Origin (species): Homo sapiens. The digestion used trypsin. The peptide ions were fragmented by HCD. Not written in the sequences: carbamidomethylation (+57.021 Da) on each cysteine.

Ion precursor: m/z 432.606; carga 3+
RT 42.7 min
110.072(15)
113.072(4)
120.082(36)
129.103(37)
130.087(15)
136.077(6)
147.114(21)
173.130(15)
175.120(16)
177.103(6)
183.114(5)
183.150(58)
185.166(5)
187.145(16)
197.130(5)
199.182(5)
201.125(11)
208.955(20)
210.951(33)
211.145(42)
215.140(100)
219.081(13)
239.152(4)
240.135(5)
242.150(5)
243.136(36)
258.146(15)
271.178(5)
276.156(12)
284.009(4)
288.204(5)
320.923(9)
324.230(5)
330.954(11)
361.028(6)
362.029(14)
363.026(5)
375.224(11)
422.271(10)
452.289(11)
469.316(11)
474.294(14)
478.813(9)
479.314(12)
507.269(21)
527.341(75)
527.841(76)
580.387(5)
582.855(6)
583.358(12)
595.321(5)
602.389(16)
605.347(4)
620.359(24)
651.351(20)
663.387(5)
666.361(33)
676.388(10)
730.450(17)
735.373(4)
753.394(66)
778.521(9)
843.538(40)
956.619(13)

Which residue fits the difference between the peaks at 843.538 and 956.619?
Spacing 113.081 -> leucine or isoleucine (L/I), residue mass 113.084.

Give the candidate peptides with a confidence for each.
LEPLLQKVVEK
ID confidence: very strong, 99%

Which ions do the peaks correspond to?
147.114 [y1 +K], 276.156 [y2 +E], 375.224 [y3 +V], 474.294 [y4 +V], 602.389 [y5 +K], 730.450 [y6 +Q], 843.538 [y7 +L], 422.271 [y7++], 956.619 [y8 +L], 478.813 [y8++], 527.341 [y9++ +P], 243.136 [b2 +LE], 129.103 [y1-H2O], 130.087 [y1-NH3], 258.146 [y2-H2O], 582.855 [y10-H2O++], 452.289 [b8-H2O++], 215.140 [a2], 324.230 [int(PLL)], 469.316 [int(LQKV)], 580.387 [int(PLLQK)], 527.841 [y9++ iso1]

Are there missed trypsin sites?
1 missed: after K7.